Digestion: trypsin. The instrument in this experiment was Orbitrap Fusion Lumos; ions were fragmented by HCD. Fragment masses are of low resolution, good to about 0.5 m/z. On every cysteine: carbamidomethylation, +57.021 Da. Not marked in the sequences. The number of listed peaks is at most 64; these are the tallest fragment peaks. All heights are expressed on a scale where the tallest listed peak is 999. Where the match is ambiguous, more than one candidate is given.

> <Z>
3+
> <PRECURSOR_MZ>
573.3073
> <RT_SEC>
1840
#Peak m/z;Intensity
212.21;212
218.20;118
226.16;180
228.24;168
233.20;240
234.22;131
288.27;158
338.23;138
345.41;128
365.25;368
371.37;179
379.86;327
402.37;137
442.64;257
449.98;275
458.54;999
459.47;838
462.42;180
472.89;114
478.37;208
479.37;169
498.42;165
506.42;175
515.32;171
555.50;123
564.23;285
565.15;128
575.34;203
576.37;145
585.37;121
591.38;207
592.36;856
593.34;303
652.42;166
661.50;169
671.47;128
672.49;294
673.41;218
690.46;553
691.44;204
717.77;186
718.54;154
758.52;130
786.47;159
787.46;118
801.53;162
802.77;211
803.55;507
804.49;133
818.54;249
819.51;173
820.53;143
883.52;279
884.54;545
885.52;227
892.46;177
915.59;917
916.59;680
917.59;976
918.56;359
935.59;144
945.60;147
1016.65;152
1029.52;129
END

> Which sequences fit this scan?
INHLNPNPQVEMLAK, 0.99

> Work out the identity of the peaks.
y2	218.20
b2	228.24
b6(2+)	345.41
b3	365.25
b7(2+)	402.37
y8(2+)	458.54
y4	462.42
b4	478.37
b5-NH3	575.34
y5	591.38
b5	592.36
b5 13C	593.34
a6	661.50
b6-H2O	671.47
y6-H2O or b6-NH3	672.49
y6	690.46
y6 13C	691.44
b14(2+) or b7-NH3	786.47
y7-NH3	801.53
y7	818.54
y8	915.59
y8 13C	916.59

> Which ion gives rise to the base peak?
The signal at m/z 458.54 corresponds to y8(2+), namely the last 8 residues (PQVEMLAK), charge 2+.